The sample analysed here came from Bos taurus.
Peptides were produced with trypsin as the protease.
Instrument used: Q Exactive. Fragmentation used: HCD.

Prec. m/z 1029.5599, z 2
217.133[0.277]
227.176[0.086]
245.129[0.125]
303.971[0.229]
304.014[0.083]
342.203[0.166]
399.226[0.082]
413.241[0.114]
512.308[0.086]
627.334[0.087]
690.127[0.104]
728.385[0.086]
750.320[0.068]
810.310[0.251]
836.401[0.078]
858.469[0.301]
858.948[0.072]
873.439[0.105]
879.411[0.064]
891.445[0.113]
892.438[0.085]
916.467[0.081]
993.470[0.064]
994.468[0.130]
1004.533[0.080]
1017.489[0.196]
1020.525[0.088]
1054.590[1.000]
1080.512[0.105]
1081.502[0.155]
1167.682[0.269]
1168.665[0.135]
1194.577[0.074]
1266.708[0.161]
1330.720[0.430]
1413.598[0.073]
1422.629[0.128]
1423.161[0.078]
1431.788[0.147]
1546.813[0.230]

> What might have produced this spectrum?
1. LLDAVDTYIPVPTRDLEK, very strong

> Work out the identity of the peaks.
858.469 -> y7, 1054.590 -> y9 +PV, 1167.682 -> y10 +I, 1431.788 -> y12 +TY, 1546.813 -> y13 +D, 916.467 -> y16^2 +DAV, 227.176 -> b2 +LL, 342.203 -> b3 +D, 413.241 -> b4 +A, 512.308 -> b5 +V, 627.334 -> b6 +D, 728.385 -> b7 +T, 891.445 -> b8 +Y, 1004.533 -> b9 +I, 873.439 -> b8-H2O, 399.226 -> int LDAV